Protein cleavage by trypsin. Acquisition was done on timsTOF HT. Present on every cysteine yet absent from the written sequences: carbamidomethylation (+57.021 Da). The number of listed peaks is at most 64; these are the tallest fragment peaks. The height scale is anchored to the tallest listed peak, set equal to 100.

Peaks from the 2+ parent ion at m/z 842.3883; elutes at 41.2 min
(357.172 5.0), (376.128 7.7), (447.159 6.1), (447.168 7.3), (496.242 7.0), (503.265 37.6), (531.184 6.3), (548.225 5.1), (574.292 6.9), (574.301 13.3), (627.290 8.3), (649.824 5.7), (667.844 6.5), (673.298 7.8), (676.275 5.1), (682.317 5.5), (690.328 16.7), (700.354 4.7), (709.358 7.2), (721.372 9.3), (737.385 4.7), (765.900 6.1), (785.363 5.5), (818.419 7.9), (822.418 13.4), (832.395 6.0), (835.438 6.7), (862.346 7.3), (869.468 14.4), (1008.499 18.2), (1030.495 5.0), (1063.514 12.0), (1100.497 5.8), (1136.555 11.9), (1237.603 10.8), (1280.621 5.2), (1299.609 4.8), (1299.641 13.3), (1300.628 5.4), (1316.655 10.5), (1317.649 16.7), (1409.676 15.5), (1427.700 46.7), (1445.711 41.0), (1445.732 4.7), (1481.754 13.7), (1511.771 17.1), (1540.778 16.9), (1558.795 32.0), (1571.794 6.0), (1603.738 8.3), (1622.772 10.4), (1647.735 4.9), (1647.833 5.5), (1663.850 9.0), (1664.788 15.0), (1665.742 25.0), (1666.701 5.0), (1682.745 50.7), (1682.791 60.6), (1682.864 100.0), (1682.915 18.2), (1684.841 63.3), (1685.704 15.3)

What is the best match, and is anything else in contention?
CTNATQWTFAPMGAK
How sure: 99%

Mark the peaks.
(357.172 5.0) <unknown>, (376.128 7.7) <b3>, (447.159 6.1) <unknown>, (447.168 7.3) <b4>, (496.242 7.0) <y9-17^2>, (503.265 37.6) <y5>, (531.184 6.3) <b5-17>, (548.225 5.1) <unknown>, (574.292 6.9) <unknown>, (574.301 13.3) <y6>, (627.290 8.3) <unknown>, (649.824 5.7) <unknown>, (667.844 6.5) <unknown>, (673.298 7.8) <unknown>, (676.275 5.1) <b6>, (682.317 5.5) <unknown>, (690.328 16.7) <unknown>, (700.354 4.7) <unknown>, (709.358 7.2) <unknown>, (721.372 9.3) <y7>, (737.385 4.7) <unknown>, (765.900 6.1) <unknown>, (785.363 5.5) <unknown>, (818.419 7.9) <unknown>, (822.418 13.4) <y8>, (832.395 6.0) <unknown>, (835.438 6.7) <unknown>, (862.346 7.3) <b7>, (869.468 14.4) <unknown>, (1008.499 18.2) <y9>, (1030.495 5.0) <unknown>, (1063.514 12.0) <unknown>, (1100.497 5.8) <unknown>, (1136.555 11.9) <y10>, (1237.603 10.8) <y11>, (1280.621 5.2) <unknown>, (1299.609 4.8) <unknown>, (1299.641 13.3) <unknown>, (1300.628 5.4) <unknown>, (1316.655 10.5) <unknown>, (1317.649 16.7) <unknown>, (1409.676 15.5) <unknown>, (1427.700 46.7) <unknown>, (1445.711 41.0) <unknown>, (1445.732 4.7) <unknown>, (1481.754 13.7) <unknown>, (1511.771 17.1) <unknown>, (1540.778 16.9) <unknown>, (1558.795 32.0) <unknown>, (1571.794 6.0) <unknown>, (1603.738 8.3) <unknown>, (1622.772 10.4) <unknown>, (1647.735 4.9) <unknown>, (1647.833 5.5) <unknown>, (1663.850 9.0) <unknown>, (1664.788 15.0) <unknown>, (1665.742 25.0) <unknown>, (1666.701 5.0) <unknown>, (1682.745 50.7) <unknown>, (1682.791 60.6) <unknown>, (1682.864 100.0) <unknown>, (1682.915 18.2) <unknown>, (1684.841 63.3) <unknown>, (1685.704 15.3) <unknown>

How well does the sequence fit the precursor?
Against the calculated m/z of 842.3845, the error is +4.5 ppm.

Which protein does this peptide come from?
Uncharacterized protein (D1631_16090, A0A3M7TLR5), residues 68 to 82 (not unique: other genes encoding it, 1).

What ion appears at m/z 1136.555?
m/z 1136.555 is labelled y10, which refers to the last 10 residues (QWTFAPMGAK), charge 1+.